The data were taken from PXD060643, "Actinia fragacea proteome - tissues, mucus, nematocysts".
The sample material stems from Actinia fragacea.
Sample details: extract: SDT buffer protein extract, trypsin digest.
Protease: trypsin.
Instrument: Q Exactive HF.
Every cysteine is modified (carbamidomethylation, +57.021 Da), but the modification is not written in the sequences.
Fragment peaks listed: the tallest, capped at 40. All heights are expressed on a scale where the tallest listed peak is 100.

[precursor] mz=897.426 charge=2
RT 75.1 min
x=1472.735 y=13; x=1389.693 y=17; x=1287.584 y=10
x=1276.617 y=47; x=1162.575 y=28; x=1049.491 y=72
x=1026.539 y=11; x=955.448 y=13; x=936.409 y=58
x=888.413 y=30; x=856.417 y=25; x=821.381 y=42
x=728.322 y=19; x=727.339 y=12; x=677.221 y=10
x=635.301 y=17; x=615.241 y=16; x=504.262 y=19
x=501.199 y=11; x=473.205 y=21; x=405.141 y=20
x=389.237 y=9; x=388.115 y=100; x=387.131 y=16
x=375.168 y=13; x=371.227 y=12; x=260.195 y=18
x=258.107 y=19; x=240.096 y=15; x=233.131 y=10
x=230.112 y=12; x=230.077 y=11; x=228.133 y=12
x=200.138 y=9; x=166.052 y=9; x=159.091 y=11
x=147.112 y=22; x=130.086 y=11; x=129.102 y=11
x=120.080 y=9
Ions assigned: {"y1-H2O+": 129.102, "y1-NH3+": 130.086, "y1+": 147.112, "immonium W": 159.091, "int IN-CO": 200.138, "int IN": 228.133, "a2+": 230.112, "b2-H2O+": 240.096, "b2+": 258.107, "y2+": 260.195, "y3-H2O+": 371.227, "int M[Oxidation]IN": 375.168, "b3-H2O+": 387.131, "b3-NH3+": 388.115, "y3+": 389.237, "b3+": 405.141, "b4-NH3+": 501.199, "y4+": 504.262, "b5-NH3+": 615.241, "y5+": 635.301, "b6-H2O+": 727.339, "b6-NH3+": 728.322, "y6+": 821.381, "prec-H2O++": 888.413, "y7+": 936.409, "b8-H2O+": 955.448, "y8+": 1049.491, "y9+": 1162.575, "y10+": 1276.617, "y11+": 1389.693, "y12-CH4SO+": 1472.735}
Putative peptide: QEM[Oxidation]INIIDWMDEIK (prob. 0.99)
Calculated mass: 1792.8376 Da
Share of listed intensity explained: 86%
Backbone bonds with an ion: 12 of 13
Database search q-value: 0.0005
Precursor neutral mass: 1792.837 Da
Order not shown by the fragments: Q1-E2